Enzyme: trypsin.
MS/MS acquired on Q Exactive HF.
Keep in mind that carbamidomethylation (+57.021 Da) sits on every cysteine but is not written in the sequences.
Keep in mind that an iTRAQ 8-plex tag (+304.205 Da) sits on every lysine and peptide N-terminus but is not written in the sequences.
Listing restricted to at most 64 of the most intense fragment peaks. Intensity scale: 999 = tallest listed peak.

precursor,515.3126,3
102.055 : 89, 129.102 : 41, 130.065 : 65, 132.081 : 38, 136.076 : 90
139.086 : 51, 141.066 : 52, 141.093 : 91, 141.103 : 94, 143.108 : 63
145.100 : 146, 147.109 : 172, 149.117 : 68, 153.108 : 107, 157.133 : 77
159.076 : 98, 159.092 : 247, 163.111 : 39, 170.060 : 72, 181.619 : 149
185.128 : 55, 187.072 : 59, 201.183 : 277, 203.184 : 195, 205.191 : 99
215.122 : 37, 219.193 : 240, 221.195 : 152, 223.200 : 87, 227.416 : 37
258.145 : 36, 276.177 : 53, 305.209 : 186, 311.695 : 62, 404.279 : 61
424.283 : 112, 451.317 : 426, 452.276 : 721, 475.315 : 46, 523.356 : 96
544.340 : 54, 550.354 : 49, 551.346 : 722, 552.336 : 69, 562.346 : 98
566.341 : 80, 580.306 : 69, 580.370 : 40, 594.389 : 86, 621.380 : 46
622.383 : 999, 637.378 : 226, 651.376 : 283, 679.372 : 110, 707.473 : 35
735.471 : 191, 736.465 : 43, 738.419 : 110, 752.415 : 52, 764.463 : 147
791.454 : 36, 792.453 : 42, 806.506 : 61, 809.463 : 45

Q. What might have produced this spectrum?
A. FVALATGEK
Chance of being right: 0.99
Other candidates: none in contention

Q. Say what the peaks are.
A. immonium E at 102.055, int TG-H2O at 141.066, int AL-CO at 157.133, int TG at 159.076, int AL at 185.128, int GE at 187.072, cleaved tag at 305.209, a1 at 424.283, y1 at 451.317, b1 at 452.276, a2 at 523.356, b2 at 551.346, y2-H2O at 562.346, a3 at 594.389, b3 at 622.383, y3 at 637.378, a4 at 707.473, b4 at 735.471, y4 at 738.419, y5-H2O at 791.454, b5 at 806.506, y5 at 809.463

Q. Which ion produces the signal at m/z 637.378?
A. The peak at m/z 637.378 is the ion y3, which here means the last 3 residues (GEK), charge 1+.